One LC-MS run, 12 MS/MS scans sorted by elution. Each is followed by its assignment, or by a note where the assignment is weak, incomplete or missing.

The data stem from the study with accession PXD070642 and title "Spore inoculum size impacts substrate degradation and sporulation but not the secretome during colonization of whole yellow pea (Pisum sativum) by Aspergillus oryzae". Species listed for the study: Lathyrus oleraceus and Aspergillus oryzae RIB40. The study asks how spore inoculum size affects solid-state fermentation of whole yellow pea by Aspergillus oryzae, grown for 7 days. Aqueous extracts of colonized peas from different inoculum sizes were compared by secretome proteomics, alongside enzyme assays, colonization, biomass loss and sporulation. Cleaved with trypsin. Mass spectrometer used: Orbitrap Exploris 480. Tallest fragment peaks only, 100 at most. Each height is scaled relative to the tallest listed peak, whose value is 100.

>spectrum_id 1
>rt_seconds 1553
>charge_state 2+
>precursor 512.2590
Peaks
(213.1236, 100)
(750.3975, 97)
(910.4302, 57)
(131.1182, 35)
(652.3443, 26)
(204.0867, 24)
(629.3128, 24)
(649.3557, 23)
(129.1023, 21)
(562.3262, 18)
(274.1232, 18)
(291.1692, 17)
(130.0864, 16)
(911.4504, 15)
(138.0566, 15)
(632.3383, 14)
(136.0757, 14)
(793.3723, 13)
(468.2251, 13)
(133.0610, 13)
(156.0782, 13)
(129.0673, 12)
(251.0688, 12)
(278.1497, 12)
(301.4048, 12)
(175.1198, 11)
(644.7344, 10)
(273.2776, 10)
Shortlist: {"IC[+57.0215]TSGLTSGK": "almost certain, 99%"}
Modifications: carbamidomethylation on C2
Calculated monoisotopic mass: 1022.5066 Da
Error: -3.1 ppm
Explained intensity: 42%
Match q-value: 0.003
Fragment ions: y3 291.17 | y6 562.33 | y7 649.36 | y8 750.40 | y9 910.43 | b2 274.12 | y1-H2O 129.10 | y1-NH3 130.09 | y7-NH3 632.34

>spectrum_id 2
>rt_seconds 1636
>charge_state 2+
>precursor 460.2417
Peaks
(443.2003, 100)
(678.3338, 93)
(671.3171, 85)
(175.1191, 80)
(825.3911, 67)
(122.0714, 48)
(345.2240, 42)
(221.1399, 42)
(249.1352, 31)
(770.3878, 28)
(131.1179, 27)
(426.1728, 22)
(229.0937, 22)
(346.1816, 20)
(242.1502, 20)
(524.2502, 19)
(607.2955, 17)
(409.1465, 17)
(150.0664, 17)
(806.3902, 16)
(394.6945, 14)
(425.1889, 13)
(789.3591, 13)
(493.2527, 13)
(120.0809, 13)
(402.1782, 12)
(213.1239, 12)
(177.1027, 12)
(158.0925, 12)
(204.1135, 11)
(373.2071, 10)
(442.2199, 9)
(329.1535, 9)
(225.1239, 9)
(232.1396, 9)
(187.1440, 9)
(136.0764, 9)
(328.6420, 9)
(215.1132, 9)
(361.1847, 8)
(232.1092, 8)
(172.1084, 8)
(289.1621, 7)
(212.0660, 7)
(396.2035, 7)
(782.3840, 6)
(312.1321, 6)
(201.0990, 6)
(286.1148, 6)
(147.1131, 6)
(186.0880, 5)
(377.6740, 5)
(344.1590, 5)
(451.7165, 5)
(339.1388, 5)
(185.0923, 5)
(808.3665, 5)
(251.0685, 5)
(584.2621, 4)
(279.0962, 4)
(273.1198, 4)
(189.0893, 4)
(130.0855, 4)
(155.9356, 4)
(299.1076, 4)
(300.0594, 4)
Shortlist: {"IQANFGGGR": "almost certain, 99%"}
Modifications: none
Calculated monoisotopic mass: 918.4672 Da
Error: +1.8 ppm
Explained intensity: 36%
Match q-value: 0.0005
Fragment ions: y1 175.12 | y2 232.14 | y3 289.16 | y4 346.18 | y5 493.25 | y6 607.30 | y7 678.33 | y8 806.39 | b2 242.15 | y1-NH3 158.09 | y2-NH3 215.11 | y4-NH3 329.15 | y8-NH3 789.36 | b2-NH3 225.12 | b7-NH3 671.32 | immonium F 120.08

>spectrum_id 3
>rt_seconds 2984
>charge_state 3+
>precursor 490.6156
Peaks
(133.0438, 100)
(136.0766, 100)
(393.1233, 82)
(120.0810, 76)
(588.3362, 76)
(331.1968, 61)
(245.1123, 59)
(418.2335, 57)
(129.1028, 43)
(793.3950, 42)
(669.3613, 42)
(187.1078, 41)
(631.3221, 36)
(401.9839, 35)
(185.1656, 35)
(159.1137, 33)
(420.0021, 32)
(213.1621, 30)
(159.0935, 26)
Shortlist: {"LVEGAAAGIVVASPSK as its M+1 isotope": "highly likely, 90%"}
Modifications: none
Calculated monoisotopic mass: 1467.8297 Da
Explained intensity: 34%
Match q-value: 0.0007
Fragment ions: y3 331.20 | y4 418.23 | y6 588.34 | b2 213.16 | b8 669.36 | y1-H2O 129.10 | a2 185.17

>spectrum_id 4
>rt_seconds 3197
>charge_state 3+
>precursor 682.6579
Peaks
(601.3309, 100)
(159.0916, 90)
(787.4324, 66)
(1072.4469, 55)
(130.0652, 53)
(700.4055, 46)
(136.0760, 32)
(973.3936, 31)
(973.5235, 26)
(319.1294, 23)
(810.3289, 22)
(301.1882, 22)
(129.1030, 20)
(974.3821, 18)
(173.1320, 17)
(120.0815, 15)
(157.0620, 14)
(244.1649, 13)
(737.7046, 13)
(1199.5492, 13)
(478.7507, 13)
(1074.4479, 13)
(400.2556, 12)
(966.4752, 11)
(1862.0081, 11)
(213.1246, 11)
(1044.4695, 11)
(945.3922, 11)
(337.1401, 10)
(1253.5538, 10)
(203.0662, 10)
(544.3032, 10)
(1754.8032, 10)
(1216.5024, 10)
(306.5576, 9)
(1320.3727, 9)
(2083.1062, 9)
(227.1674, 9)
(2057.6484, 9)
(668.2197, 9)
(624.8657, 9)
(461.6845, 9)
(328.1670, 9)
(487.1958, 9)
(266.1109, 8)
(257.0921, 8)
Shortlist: {"NSC[+57.0215]DHPVYVWSVGGSVGPK as its M+1 isotope": "almost certain, 99%"}
Modifications: carbamidomethylation on C3
Calculated monoisotopic mass: 2043.9473 Da
Explained intensity: 61%
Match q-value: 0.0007
Fragment ions: y2 244.16 | y3 301.19 | y4 400.26 | y6 544.30 | y7 601.33 | y8 700.41 | y9 787.43 | y10 973.52 | b7 810.33 | b8 973.39 | b8^2 487.20 | b9 1072.45 | y1-H2O 129.10 | y10-NH3^2 478.75 | a8 945.39 | immonium Y 136.08 | immonium W 159.09

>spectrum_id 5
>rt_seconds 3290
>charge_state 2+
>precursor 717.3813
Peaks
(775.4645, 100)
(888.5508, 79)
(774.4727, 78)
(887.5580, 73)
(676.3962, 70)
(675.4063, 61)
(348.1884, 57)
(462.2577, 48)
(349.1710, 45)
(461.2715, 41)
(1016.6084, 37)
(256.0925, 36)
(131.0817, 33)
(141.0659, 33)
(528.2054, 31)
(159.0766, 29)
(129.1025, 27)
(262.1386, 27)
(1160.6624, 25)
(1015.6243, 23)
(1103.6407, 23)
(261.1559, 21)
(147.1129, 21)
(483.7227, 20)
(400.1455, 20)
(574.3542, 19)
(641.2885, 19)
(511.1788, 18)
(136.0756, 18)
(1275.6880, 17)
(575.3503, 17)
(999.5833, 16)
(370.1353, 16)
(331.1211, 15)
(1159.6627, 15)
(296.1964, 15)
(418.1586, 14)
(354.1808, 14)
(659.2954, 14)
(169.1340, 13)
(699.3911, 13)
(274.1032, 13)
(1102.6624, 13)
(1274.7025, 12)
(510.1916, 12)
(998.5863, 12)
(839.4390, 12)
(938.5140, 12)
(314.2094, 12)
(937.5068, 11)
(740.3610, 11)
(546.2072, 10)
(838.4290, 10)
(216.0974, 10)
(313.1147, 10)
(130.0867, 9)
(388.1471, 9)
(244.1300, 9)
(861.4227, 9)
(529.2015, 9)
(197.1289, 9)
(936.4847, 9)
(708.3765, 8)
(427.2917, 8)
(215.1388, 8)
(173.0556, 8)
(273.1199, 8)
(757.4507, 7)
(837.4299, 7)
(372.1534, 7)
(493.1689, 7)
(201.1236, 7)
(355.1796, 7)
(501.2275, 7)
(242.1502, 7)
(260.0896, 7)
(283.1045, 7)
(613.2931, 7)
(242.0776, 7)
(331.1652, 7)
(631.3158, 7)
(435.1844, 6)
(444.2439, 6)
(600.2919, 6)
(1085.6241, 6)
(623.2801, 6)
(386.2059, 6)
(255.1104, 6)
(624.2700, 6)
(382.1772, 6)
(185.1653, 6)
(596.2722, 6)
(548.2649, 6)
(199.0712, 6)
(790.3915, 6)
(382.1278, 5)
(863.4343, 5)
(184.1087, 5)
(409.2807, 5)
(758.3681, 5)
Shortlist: {"GTDGSQIVTILSNK as its M+1 isotope": "more likely than not, 65%", "GTDGSQIVTILSN[+0.9840]K": "less likely, 20%"}
Fragment ions (first sequence): y1 147.11 | y2 261.16 | y3 348.19 | y4 461.27 | y5 574.35 | y6 675.41 | y7 774.47 | y8 887.56 | y9 1015.62 | y10 1102.66 | y11 1159.66 | y12 1274.70 | b2 159.08 | b3 274.10 | b4 331.12 | b5 418.16 | b6 546.21 | b7 659.30 | b8 758.37 | y1-H2O 129.10 | y1-NH3 130.09 | y2-NH3 244.13 | y3-NH3 331.17 | y4-NH3 444.24 | y7-NH3 757.45 | y9-NH3 998.59 | y10-NH3 1085.62 | b2-H2O 141.07 | b3-H2O 256.09 | b4-H2O 313.11 | b5-H2O 400.15 | b6-H2O 528.21 | b7-H2O 641.29 | b8-H2O 740.36 | a2 131.08 | p-NH3^2 708.38 | int. DG 173.06 | int. TI-H2O 197.13 | int. VT 201.12 | int. TI 215.14 | int. SQ 216.10 | int. DGS-H2O 242.08 | int. QI 242.15 | int. GSQ-H2O 255.11 | int. DGS 260.09 | int. GSQ 273.12 | int. IVT-H2O 296.20 | int. IVT 314.21 | int. GSQI 386.21 | int. DGSQ 388.15 | int. IVTI 427.29 | y9-NH3+i 999.58 | y11+i 1160.66

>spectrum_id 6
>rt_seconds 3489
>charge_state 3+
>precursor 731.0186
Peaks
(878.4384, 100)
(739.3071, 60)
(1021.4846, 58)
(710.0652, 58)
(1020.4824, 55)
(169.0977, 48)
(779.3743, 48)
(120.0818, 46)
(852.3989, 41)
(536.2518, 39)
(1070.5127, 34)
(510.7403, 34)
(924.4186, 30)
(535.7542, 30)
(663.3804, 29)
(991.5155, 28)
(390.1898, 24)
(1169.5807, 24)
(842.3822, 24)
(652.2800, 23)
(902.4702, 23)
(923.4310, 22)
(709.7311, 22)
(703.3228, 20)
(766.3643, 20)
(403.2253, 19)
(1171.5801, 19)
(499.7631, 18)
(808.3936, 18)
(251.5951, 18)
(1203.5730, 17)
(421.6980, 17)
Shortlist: {"FPAELHM[+15.9949]VEVPALSTSEC[+57.0215]R as its M+2 isotope": "highly likely, 85%"}
Modifications: oxidation on M7 and carbamidomethylation on C18
Calculated monoisotopic mass: 2188.0293 Da
Explained intensity: 52%
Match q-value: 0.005
Fragment ions: y5 652.28 | y6 739.31 | y7 852.40 | y8 923.43 | y9 1020.48 | y9^2 510.74 | y18^2 1021.48 | b7 842.38 | b7^2 421.70 | b9 1070.51 | b9^2 535.75 | b10 1169.58 | int. PA 169.10 | immonium F 120.08 | b9^2+i 536.25

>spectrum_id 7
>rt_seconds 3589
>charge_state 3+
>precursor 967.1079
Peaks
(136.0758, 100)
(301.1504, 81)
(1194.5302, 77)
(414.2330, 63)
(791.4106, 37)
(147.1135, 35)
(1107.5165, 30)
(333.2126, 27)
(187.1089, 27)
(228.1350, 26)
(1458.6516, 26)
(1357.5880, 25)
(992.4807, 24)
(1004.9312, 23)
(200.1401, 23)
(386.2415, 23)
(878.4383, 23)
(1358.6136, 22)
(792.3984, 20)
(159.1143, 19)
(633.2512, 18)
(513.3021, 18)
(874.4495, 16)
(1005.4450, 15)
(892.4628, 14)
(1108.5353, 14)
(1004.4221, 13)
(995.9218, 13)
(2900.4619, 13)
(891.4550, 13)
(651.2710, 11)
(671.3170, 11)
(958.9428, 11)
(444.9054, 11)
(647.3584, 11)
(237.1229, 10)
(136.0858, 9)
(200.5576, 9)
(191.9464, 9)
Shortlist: {"SVNIVNYTPSDSYTYSDNSGSWQSVK as its M+1 isotope": "almost certain, 99%"}
Modifications: none
Calculated monoisotopic mass: 2897.2992 Da
Explained intensity: 80%
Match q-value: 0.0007
Fragment ions: y1 147.11 | y3 333.21 | y5 647.36 | y7 791.41 | y8 878.44 | y9 992.48 | y10 1107.52 | y11 1194.53 | y12 1357.59 | y13 1458.65 | y18^2 1004.42 | b2 187.11 | b3 301.15 | b4 414.23 | b5 513.30 | b8 891.46 | y18-NH3^2 995.92 | a2 159.11 | a4 386.24 | int. NI-CO 200.14 | int. NI 228.14 | immonium Y 136.08 | b8+i 892.46 | y18^2+i 1004.93

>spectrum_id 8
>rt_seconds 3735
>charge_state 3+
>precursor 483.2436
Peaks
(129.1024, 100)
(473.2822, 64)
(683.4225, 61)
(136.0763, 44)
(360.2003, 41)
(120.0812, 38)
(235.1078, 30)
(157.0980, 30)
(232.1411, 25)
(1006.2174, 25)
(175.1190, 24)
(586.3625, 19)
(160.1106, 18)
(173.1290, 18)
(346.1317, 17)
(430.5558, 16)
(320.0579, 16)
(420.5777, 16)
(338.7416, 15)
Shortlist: {"GVDFTEDPLLQGR as its M+1 isotope": "almost certain, 99%"}
Modifications: none
Calculated monoisotopic mass: 1445.7151 Da
Explained intensity: 65%
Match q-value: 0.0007
Fragment ions: y1 175.12 | y2 232.14 | y3 360.20 | y4 473.28 | y5 586.36 | y6 683.42 | b2 157.10 | a2 129.10 | immonium F 120.08

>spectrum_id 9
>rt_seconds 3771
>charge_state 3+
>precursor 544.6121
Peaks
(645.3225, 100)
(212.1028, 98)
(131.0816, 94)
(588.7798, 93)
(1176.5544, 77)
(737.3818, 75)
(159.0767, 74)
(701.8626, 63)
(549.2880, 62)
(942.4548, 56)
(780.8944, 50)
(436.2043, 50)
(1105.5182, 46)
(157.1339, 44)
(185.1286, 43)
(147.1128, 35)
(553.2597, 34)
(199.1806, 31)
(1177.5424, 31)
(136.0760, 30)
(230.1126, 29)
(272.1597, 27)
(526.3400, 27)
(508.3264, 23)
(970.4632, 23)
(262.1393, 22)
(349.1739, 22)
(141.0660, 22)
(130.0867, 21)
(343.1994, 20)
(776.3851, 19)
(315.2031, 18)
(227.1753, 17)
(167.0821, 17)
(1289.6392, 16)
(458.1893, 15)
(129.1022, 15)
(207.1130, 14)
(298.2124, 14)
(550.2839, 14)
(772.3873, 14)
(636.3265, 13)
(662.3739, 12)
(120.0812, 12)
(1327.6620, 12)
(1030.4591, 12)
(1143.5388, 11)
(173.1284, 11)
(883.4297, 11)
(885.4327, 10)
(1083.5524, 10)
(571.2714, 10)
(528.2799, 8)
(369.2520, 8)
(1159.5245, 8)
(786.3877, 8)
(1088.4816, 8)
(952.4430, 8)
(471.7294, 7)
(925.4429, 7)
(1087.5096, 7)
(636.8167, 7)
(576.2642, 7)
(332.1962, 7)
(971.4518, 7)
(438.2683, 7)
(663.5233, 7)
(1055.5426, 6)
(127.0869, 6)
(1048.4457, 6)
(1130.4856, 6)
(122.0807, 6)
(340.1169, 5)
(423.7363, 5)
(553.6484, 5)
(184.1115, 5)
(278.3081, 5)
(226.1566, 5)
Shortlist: no confident match

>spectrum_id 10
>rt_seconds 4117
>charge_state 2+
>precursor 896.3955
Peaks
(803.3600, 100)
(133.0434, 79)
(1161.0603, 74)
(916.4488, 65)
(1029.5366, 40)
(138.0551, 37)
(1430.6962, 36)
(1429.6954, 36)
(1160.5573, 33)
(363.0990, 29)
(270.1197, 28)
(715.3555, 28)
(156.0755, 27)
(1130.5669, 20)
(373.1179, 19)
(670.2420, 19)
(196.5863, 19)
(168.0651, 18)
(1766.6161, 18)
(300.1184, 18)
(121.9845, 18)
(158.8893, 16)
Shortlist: {"SDC[+57.0215]PDSTLLGTFVENH": "highly likely, 90%"}
Modifications: carbamidomethylation on C3
Calculated monoisotopic mass: 1790.7781 Da
Error: -0.9 ppm
Explained intensity: 68%
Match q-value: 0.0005
Fragment ions: y1 156.08 | y2 270.12 | y7 803.36 | y8 916.45 | y9 1029.54 | y10 1130.57 | y13 1429.70 | y13^2 715.36 | b3 363.10 | int. PDS 300.12 | int. DC[+57.0215]P 373.12 | immonium C(cam) 133.04 | y13+i 1430.70

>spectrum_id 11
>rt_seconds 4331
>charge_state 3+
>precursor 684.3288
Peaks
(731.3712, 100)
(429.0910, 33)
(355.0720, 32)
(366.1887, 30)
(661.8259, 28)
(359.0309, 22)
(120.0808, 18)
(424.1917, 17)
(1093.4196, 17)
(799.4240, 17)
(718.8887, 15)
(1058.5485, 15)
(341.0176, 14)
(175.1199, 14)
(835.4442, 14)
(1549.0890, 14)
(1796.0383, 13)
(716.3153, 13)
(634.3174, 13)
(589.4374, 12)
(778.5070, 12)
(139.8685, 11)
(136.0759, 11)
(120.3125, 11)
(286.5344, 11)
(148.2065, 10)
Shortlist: {"M[+15.9949]LYYEFDDLLPANSSQK as its M+1 isotope": "more likely than not, 75%"}
Fragment ions: y6 634.32 | y7 731.37 | y7^2 366.19 | b3 424.19 | b8 1093.42 | immonium F 120.08 | immonium Y 136.08

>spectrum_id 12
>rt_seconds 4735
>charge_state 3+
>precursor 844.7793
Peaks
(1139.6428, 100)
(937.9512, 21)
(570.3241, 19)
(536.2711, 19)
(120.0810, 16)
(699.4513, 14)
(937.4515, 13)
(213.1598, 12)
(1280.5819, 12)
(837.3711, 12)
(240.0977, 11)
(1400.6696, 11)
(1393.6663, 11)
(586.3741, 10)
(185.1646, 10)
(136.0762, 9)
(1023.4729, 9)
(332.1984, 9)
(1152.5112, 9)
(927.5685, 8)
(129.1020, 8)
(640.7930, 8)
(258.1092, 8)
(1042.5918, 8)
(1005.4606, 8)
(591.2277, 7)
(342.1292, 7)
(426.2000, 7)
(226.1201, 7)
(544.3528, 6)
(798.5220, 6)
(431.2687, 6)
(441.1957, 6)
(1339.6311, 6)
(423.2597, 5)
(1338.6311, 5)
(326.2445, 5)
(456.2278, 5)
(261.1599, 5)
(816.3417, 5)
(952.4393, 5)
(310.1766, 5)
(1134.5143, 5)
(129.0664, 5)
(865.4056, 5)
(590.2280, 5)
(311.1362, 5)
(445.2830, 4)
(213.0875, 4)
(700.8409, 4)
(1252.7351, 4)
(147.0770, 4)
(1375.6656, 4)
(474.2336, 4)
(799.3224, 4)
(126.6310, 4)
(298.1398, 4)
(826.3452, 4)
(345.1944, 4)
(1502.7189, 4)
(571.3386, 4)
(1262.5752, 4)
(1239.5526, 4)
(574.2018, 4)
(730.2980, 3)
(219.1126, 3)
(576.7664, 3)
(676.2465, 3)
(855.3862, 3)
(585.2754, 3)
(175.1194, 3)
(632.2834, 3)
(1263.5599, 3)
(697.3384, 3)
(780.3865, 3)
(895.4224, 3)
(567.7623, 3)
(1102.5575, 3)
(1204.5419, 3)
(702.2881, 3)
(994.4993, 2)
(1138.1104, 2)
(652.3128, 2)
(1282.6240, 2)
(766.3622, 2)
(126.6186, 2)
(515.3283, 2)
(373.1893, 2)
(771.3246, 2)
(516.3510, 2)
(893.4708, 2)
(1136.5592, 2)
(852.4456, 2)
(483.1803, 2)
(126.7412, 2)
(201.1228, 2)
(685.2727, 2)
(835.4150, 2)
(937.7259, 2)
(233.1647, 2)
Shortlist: {"VILFALPGAFTPVC[+57.0215]SANHVPEYK as its M+2 isotope": "highly likely, 90%"}
Modifications: carbamidomethylation on C14
Calculated monoisotopic mass: 2529.3090 Da
Explained intensity: 23%
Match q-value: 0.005
Fragment ions: y2 310.18 | y4 536.27 | y10 1204.54 | y11^2 652.31 | y12 1400.67 | y12^2 700.84 | y17^2 937.45 | b2 213.16 | b3 326.24 | b5 544.35 | y1-H2O 129.10 | y2-NH3^2 147.08 | b21-NH3^2 1102.56 | a2 185.16 | immonium F 120.08 | immonium Y 136.08 | y17^2+i 937.95